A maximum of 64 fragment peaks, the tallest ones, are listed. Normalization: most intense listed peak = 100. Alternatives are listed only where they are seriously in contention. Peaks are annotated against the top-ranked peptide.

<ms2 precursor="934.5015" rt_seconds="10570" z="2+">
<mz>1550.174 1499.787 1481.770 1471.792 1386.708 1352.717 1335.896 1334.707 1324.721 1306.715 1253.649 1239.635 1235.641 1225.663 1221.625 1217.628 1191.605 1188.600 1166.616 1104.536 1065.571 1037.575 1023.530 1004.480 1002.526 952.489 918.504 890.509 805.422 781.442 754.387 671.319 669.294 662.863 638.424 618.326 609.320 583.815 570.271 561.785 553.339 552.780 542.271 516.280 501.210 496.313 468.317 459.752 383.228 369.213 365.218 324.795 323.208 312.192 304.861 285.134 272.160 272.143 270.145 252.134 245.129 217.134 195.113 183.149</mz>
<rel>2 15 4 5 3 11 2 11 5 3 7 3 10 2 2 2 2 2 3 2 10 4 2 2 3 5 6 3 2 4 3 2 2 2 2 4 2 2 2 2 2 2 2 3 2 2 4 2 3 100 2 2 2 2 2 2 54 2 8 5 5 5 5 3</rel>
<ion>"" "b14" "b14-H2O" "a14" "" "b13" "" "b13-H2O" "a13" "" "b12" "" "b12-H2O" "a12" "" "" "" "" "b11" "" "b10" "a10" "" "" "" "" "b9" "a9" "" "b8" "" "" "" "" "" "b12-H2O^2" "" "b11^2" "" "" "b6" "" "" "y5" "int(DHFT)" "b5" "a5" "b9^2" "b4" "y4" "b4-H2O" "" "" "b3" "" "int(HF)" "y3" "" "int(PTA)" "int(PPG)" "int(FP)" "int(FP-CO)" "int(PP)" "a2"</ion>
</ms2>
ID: LPTALGIDHFTSVFPPGV 0.99
Formula: C89H134N20O24
Calculated monoisotopic mass: 1866.9880 Da
Mass error: +0.2 ppm
Intensity explained: 83%
Bond coverage: 12 of 17
Source protein: Bacillithiol biosynthesis deacetylase BshB1 (CT1419, H2VFJ3)
Protein positions: 233-250
Species: Chlorobaculum tepidum
Observed mass: 1866.988 Da
Stretches of unproven order: L1-T3, I7-D8, P16-V18

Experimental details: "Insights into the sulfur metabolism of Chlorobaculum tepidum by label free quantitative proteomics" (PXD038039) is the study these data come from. The specimen is from Chlorobaculum tepidum TLS. Recorded for this sample: material: whole cell lysate; time: 40 hours post incubation. The proteins underwent trypsin digestion. Fragmented using HCD.